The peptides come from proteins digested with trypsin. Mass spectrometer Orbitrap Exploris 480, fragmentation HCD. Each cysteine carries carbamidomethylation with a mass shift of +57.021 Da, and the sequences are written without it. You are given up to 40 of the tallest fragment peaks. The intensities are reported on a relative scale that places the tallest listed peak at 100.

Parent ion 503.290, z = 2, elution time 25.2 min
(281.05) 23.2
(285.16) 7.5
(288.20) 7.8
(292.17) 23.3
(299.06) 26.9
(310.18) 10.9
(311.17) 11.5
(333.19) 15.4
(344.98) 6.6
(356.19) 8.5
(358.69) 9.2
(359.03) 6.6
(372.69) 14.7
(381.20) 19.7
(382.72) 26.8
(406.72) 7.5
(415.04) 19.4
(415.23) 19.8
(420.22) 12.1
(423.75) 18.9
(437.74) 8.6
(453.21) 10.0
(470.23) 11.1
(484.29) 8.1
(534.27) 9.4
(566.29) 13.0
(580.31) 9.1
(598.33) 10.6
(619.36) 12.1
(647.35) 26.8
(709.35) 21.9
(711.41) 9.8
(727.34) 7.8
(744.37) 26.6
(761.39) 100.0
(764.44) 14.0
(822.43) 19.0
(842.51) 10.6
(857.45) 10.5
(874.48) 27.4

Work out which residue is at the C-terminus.
L/I, leucine or isoleucine.

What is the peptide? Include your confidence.
YKQGGINLL - firm, 99%

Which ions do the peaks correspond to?
761.39: b7 | 874.48: b8 | 647.35: b6 | 744.37: b7-NH3 | 292.17: b2 | 381.20: b7²⁺ | 372.69: b7-NH3²⁺ | 619.36: a6 | 420.22: b3 | 842.51: y8 | 857.45: b8-NH3 | 534.27: b5 | 437.74: b8²⁺ | 356.19: int(QGGI) | 285.16: int(GIN)

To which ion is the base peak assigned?
The peak at m/z 761.39 is b7: the first 7 residues (YKQGGIN), charge 1+.